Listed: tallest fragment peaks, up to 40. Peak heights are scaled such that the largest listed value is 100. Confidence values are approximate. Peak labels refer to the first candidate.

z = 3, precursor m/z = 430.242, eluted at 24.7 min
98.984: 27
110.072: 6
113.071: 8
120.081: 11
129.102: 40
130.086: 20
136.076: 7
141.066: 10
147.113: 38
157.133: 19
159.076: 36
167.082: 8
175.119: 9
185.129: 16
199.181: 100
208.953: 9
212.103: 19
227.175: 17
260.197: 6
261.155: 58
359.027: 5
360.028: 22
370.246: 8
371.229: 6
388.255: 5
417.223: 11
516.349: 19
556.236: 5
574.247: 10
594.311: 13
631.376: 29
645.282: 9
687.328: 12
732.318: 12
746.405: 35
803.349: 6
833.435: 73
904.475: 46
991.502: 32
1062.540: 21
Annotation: 147.113 y1 +K | 260.197 y2 +I | 388.255 y3 +Q | 516.349 y4 +K | 631.376 y5 +D | 746.405 y6 +D | 833.435 y7 +S | 417.223 y7^2 | 904.475 y8 +A | 991.502 y9 +S | 1062.540 y10 +A | 227.175 b2 +LL | 129.102 y1-H2O | 130.086 y1-NH3 | 370.246 y3-H2O | 371.229 y3-NH3 | 199.181 a2 | 141.066 AS-H2O internal | 157.133 LA-CO internal | 159.076 AS internal | 185.129 LA internal
Putative peptide: LLASASDDKQIK (firm)
Monoisotopic mass: 1287.7034 Da; Bonds covered: 10 of 11; Order taken from the database: none

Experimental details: Derived from Schistosoma mansoni. The sample: material: esophageal fragment; time: adult, 45 days after mouse infection. Digestion enzyme: trypsin.